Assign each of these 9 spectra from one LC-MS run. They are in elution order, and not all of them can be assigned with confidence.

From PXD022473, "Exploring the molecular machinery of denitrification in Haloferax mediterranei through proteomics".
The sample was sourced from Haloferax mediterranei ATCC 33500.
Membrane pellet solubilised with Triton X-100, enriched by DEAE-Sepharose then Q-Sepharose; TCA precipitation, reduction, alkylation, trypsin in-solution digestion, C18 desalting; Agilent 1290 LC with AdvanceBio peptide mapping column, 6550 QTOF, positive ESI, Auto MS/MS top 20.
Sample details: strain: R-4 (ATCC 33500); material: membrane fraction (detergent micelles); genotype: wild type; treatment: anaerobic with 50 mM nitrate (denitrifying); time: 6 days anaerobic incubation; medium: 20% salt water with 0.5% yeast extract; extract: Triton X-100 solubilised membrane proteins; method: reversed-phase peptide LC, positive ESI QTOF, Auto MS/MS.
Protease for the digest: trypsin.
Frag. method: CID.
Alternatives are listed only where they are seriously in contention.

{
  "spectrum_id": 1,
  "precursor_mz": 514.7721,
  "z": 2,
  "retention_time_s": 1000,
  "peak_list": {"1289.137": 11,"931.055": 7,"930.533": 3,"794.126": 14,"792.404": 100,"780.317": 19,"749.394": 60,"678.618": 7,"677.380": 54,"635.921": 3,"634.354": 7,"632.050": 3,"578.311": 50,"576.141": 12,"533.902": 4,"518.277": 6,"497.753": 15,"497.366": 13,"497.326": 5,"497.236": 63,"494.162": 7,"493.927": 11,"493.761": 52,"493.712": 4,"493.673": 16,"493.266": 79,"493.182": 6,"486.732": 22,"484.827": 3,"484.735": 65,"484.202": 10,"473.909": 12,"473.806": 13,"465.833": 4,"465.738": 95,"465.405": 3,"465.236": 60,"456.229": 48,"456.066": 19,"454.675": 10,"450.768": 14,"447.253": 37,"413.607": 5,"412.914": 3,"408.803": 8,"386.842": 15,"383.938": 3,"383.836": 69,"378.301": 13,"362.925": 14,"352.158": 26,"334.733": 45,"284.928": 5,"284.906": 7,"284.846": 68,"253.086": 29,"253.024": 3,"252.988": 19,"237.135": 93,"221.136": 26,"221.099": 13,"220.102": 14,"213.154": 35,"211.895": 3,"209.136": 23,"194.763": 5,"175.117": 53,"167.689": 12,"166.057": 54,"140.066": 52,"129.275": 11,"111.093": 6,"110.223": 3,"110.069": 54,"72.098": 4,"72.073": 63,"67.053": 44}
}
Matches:
1. VHDVMTK[Carbamyl]R (prob. 90%)
Peak assignments:
- y6, 792.404
- b2, 237.135
- y7(2+), 465.236
- imm(H), 110.069
- y5, 677.380
- y1, 175.117
- y4, 578.311
- y7-H2O(2+), 456.229
- b3, 352.158
- a2, 209.136

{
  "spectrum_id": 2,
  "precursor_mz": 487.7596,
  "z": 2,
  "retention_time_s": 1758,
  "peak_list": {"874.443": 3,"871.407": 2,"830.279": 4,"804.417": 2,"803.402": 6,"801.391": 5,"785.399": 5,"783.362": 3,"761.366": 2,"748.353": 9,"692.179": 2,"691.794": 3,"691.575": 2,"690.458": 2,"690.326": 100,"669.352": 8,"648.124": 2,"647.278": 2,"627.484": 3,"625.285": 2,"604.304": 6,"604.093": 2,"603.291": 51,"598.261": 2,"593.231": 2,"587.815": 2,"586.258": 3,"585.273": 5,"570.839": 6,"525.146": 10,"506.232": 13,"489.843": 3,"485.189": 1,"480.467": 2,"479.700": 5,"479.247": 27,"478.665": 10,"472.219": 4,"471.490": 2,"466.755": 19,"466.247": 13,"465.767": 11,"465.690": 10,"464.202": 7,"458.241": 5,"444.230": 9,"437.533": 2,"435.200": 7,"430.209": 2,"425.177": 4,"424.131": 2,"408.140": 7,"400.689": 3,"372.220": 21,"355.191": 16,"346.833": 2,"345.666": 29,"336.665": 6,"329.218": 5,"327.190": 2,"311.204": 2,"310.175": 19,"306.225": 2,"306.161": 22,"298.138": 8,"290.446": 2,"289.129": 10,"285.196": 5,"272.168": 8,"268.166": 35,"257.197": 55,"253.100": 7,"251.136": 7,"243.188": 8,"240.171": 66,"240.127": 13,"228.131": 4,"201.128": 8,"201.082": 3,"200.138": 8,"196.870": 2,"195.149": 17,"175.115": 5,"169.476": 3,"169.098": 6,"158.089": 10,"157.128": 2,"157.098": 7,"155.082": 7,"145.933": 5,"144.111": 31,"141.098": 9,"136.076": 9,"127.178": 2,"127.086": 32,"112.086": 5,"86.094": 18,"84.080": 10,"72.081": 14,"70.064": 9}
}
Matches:
1. K[Carbamyl]ISPAEMR (prob. 60%)
2. [Carbamyl]-KISPAEMR (prob. 25%)
Peak assignments under the best match:
- y6, 690.326
- a2, 257.197
- y5, 603.291
- b2-NH3, 268.166
- a1, 144.111
- y6(2+), 345.666
- prec-NH3(2+), 479.247
- y2, 306.161
- b3, 372.220
- imm(L/I), 86.094
- b3-NH3, 355.191
- y4, 506.232
- y2-NH3, 289.129
- imm(P), 70.064
- b6, 669.352
- int. PAE, 298.138
- y3, 435.200
- y6-H2O(2+), 336.665
- int. PA, 169.098
- y7, 803.402
- y5-H2O, 585.273
- b2, 285.196
- imm(R-NH3), 112.086
- y7-H2O, 785.399
- y5-NH3, 586.258
- b7-NH3, 783.362

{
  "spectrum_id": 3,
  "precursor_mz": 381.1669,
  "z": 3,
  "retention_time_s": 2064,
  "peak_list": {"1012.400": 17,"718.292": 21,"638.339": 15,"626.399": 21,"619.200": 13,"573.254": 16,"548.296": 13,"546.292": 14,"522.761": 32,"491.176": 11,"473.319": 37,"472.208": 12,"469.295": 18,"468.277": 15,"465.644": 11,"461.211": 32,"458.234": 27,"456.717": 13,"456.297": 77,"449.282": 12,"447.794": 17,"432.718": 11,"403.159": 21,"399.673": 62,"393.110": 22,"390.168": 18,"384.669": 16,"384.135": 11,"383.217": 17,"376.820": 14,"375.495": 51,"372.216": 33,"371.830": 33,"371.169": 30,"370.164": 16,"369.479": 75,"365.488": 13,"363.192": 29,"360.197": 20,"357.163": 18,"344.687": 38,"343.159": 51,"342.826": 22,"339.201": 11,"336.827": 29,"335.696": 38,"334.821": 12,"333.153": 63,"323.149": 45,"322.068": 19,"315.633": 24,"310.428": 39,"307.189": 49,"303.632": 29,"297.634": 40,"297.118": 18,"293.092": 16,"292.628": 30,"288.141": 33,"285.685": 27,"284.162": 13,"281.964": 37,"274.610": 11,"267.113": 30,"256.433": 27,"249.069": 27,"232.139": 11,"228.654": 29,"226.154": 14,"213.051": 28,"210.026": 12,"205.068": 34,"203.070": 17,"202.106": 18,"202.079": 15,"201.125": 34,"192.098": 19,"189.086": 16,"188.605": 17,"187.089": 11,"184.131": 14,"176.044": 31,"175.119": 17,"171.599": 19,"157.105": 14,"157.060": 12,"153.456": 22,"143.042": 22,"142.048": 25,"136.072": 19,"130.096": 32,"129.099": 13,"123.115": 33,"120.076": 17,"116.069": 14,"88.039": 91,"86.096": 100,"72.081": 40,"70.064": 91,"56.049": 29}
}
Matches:
1. DDLDVSVQGR, carrying a calcium ion in place of two protons (+37.947 Da) at an undetermined site (prob. 35%)
2. something else (prob. 65%)
Peak assignments:
- imm(L/I), 86.096
- a1, 88.039
- y7(2+), 399.673
- imm(V), 72.081
- b2-H2O, 213.051
- y3, 360.197
- y1, 175.119
- y5, 546.292
- y2, 232.139

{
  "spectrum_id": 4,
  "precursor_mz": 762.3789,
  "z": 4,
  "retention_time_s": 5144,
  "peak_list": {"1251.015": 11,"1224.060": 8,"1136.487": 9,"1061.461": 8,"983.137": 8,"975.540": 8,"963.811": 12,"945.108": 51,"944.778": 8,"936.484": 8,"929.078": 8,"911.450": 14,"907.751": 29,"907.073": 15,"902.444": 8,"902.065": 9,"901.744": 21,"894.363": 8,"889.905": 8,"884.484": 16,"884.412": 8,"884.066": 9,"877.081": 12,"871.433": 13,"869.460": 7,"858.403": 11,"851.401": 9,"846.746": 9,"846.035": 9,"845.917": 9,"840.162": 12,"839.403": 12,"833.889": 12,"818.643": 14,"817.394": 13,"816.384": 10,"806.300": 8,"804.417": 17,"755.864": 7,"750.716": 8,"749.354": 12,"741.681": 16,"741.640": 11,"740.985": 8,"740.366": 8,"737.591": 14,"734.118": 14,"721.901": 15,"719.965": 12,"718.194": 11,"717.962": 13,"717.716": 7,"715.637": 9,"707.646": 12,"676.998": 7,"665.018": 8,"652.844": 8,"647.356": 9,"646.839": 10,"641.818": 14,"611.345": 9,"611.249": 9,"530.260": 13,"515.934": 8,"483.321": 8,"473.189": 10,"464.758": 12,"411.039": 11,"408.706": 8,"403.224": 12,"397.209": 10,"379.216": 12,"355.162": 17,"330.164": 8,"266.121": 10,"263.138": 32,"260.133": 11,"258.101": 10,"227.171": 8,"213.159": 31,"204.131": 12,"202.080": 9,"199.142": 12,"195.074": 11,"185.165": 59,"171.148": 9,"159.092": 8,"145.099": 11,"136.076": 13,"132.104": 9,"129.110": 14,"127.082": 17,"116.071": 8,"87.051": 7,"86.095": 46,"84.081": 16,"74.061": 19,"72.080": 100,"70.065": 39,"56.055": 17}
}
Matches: none found

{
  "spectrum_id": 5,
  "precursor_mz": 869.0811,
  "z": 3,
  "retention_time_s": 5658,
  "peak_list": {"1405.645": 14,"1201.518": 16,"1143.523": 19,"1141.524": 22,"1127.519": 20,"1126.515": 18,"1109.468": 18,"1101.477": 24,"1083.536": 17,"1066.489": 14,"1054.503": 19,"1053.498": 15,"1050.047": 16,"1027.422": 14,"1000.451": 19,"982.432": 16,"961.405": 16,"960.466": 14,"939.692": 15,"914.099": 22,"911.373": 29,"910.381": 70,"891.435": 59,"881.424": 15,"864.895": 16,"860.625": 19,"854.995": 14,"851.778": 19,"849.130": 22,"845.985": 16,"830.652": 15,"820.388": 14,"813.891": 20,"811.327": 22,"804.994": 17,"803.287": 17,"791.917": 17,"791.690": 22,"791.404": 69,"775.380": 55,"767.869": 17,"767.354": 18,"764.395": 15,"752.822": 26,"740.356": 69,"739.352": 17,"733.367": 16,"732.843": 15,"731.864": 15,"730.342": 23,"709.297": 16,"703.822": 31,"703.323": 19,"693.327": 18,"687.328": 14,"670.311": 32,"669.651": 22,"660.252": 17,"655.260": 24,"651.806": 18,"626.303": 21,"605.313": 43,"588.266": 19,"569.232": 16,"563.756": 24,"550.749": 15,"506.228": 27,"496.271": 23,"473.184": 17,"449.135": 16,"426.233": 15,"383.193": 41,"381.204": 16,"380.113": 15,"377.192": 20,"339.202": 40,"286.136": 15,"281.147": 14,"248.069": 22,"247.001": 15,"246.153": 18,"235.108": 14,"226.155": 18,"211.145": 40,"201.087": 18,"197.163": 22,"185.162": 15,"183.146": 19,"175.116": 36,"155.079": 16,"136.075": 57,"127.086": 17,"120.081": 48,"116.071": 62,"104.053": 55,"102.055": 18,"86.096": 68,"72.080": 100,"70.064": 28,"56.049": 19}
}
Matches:
1. ETGK[Carbamyl]EVEYFPLQSYASQVEAMR (prob. 65%)
2. [Carbamyl]-ETGKEVEYFPLQSYASQVEAMR (prob. 15%)
3. something else (prob. 20%)
Peak assignments under the best match:
- imm(V), 72.080
- y13(2+), 740.356
- imm(L/I), 86.096
- y8, 891.435
- imm(Y), 136.075
- imm(M), 104.053
- imm(F), 120.081
- y5, 605.313
- int. PLQ, 339.202
- y1, 175.116
- b6-NH3, 670.311
- imm(P), 70.064
- b9(2+), 563.756
- y10, 1141.524
- y11-H2O(2+), 626.303
- b9 isotope, 1127.519
- y14(2+), 813.891
- y3, 377.192
- y9, 1054.503
- b5, 588.266
- a1, 102.055
- b13-H2O(2+), 767.354
- b9, 1126.515
- b9-NH3, 1109.468
- b13-NH3(2+), 767.869
- y6, 733.367
- int. PLQS, 426.233
- b12(2+), 732.843
- y13-NH3(2+), 731.864
- b6, 687.328
- y7, 820.388

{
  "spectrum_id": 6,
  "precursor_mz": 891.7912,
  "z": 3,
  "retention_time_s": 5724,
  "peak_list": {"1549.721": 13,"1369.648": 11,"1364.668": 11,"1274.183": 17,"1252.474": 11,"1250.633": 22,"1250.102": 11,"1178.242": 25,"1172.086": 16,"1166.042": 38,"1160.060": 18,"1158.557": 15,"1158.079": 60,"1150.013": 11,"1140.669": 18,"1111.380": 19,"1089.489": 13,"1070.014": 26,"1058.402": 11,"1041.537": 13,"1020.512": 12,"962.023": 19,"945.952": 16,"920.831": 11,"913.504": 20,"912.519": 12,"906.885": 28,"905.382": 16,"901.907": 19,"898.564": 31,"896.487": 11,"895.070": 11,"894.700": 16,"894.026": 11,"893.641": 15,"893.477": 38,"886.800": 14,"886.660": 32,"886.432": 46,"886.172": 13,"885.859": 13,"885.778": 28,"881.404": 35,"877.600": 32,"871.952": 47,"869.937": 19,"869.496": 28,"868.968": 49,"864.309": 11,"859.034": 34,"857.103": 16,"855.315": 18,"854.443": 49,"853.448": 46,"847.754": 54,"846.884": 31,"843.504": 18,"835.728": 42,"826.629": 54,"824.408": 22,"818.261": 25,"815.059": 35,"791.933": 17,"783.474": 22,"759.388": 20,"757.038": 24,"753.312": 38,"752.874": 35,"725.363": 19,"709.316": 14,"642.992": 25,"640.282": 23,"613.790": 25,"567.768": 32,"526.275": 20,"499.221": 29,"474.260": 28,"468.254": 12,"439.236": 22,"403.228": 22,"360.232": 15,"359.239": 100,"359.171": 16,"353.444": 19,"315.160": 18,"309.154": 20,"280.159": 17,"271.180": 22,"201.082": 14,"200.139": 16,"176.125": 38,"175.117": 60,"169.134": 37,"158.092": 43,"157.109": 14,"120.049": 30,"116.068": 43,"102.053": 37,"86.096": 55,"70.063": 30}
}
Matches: no confident match

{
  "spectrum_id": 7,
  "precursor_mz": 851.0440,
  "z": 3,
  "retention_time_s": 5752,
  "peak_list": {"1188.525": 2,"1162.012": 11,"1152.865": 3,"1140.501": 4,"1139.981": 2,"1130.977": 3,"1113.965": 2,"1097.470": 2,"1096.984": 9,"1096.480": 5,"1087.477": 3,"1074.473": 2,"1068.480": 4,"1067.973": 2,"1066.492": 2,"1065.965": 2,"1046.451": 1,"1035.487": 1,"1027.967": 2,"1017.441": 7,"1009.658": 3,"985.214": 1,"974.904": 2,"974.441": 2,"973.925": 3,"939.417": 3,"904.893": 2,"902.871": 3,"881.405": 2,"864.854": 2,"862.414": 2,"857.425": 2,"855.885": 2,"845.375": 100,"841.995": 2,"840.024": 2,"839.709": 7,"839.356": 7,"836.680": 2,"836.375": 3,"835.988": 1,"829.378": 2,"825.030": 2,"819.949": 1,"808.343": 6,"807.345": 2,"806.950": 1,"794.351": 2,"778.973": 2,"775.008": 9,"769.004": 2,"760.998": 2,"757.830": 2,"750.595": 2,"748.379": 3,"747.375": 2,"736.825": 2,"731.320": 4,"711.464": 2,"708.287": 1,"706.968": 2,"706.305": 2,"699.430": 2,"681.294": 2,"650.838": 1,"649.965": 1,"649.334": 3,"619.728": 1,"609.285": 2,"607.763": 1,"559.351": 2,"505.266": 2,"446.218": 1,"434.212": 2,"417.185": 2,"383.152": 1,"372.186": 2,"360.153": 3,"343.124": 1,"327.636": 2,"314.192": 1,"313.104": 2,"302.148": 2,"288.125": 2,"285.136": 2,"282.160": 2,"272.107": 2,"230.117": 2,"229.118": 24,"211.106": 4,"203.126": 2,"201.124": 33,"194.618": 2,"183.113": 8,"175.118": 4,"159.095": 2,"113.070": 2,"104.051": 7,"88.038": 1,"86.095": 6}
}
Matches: no reliable match

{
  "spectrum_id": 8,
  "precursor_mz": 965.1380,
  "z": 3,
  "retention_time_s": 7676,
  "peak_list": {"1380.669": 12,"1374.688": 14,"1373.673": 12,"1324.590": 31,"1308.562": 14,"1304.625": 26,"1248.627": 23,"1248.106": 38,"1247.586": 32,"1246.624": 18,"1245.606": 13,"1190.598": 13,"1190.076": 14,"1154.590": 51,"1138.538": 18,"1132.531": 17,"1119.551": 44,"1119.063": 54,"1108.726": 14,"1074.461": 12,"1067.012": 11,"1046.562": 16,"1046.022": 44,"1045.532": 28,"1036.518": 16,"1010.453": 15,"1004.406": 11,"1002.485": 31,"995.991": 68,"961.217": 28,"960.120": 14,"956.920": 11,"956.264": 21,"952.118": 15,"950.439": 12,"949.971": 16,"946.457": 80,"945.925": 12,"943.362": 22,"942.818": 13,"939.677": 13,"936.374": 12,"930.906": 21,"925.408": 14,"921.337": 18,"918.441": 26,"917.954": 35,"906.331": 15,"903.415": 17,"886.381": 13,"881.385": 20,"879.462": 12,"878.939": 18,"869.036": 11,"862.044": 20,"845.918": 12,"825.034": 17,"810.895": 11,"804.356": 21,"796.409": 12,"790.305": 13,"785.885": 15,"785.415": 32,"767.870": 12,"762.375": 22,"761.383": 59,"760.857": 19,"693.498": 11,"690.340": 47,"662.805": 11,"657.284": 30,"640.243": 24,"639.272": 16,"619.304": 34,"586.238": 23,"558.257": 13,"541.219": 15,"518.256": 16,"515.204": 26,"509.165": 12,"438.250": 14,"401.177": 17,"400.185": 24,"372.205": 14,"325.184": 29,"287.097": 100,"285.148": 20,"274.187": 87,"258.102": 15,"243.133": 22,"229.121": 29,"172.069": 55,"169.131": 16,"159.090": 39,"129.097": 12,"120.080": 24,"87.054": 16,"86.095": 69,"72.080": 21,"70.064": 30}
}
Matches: no peptide assigned

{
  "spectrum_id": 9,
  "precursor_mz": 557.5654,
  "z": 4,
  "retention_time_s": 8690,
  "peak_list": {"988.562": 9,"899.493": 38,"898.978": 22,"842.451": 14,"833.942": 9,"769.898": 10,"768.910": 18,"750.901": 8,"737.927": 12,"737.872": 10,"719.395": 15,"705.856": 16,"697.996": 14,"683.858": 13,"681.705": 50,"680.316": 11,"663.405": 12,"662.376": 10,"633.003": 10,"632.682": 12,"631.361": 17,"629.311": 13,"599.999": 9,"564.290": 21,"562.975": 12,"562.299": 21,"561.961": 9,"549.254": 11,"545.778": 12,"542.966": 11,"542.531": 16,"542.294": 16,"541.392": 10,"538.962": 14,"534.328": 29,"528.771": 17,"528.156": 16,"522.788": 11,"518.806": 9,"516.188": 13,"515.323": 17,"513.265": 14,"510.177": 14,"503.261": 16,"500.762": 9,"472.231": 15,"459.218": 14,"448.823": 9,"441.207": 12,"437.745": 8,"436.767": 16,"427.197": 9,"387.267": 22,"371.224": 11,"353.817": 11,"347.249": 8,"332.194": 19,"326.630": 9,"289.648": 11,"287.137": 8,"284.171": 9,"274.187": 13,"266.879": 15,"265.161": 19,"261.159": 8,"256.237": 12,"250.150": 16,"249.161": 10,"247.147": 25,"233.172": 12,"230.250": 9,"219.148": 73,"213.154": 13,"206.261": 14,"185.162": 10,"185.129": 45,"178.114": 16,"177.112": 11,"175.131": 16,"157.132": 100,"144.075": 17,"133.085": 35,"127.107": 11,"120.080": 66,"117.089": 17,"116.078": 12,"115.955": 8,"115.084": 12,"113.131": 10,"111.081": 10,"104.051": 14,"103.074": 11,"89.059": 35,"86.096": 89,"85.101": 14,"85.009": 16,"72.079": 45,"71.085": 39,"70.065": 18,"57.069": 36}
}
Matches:
1. ALFVLFGLVELLFPDQLVR with a potassium ion in place of a proton (+37.956 Da) (unlocalised) (prob. 55%)
2. something else (prob. 45%)
Peak assignments:
- a2, 157.132
- imm(L/I), 86.096
- imm(F), 120.080
- b2, 185.129
- imm(V), 72.079
- y3, 387.267
- y15(2+), 898.978
- b3, 332.194
- imm(P), 70.065
- y13(2+), 768.910
- y4, 515.323
- y14(2+), 842.451
- y2, 274.187
- y11(2+), 683.858
- y14-NH3(2+), 833.942
- y7(2+), 437.745